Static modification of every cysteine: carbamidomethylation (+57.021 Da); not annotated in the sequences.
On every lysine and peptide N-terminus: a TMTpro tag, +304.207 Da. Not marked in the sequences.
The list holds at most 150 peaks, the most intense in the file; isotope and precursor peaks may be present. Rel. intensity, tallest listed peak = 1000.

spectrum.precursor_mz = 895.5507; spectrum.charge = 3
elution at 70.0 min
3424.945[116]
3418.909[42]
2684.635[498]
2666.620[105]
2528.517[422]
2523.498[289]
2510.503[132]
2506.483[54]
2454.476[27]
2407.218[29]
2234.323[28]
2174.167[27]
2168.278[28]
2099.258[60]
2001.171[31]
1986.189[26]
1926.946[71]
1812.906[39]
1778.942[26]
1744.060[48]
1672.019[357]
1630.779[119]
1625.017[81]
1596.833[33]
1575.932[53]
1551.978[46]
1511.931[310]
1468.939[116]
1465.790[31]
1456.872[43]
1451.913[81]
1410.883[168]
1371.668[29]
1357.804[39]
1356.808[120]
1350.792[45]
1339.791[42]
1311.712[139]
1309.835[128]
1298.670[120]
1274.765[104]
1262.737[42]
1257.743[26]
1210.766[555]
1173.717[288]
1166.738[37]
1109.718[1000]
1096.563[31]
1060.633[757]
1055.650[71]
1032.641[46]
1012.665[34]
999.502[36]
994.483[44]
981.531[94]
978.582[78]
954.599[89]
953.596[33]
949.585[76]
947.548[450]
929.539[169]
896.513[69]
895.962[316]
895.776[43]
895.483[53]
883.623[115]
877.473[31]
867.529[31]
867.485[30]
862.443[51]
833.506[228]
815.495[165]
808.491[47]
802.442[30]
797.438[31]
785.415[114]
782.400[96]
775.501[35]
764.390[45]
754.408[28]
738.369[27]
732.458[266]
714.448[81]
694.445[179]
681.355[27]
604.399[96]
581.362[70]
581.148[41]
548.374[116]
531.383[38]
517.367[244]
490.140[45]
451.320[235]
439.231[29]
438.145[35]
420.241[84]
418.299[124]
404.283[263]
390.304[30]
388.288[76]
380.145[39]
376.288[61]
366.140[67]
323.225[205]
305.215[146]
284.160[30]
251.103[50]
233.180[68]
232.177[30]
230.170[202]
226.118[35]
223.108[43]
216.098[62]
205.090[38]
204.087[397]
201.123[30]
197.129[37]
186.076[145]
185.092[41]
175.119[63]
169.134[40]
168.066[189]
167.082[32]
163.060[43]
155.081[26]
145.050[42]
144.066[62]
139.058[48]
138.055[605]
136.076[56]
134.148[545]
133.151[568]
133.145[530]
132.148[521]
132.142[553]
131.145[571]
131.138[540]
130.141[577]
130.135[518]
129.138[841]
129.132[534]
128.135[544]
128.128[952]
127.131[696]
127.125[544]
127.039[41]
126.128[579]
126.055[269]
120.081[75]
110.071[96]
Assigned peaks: {"451.320": "y1 +K", "883.623": "y2 +K", "1012.665": "y3 +E", "1109.718": "y4 +P", "1210.766": "y5 +T", "1309.835": "y6 +V", "1410.883": "y7 +T", "1511.931": "y8 +T", "1625.017": "y9 +I", "2168.278": "y14", "404.283": "b1 +V", "517.367": "b2 +I", "604.399": "b3 +S", "732.458": "b4 +Q", "833.506": "b5 +T", "947.548": "b6 +N", "1060.633": "b7 +L", "1173.717": "b8 +I", "1274.765": "b9 +T", "1575.932": "b12 +TVT", "2234.323": "b15 +PEK", "714.448": "b4-H2O", "815.495": "b5-H2O", "929.539": "b6-H2O", "1257.743": "b9-NH3", "1456.872": "b11-H2O", "376.288": "a1", "1032.641": "a7", "2684.635": "prec", "201.123": "int IS", "216.098": "int SQ", "305.215": "intact tag", "126.128": "tag reporter", "127.125": "tag reporter", "127.131": "tag reporter", "128.128": "tag reporter", "128.135": "tag reporter", "129.132": "tag reporter", "129.138": "tag reporter", "130.135": "tag reporter", "130.141": "tag reporter", "131.138": "tag reporter", "131.145": "tag reporter", "132.142": "tag reporter", "132.148": "tag reporter", "133.145": "tag reporter", "133.151": "tag reporter", "134.148": "tag reporter"}
Peptide: VISQTNLITTVTPEKK (almost certain)
PTMs: only the fixed ones
Mass error: -0.1 ppm
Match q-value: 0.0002
Observed mass: 2683.630 Da
Residues whose order the peaks leave open: none

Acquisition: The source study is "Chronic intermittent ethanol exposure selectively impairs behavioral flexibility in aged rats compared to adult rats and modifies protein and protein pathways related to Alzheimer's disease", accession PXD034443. Sampled organism(s): Rattus norvegicus. Experimental condition: material: hippocampus; time: young adult (8 weeks old at start); tmt mix: ethanol gavage and water gavage rats; fraction: 16. Digestion of the proteins employed trypsin. Spectra from Q Exactive HF.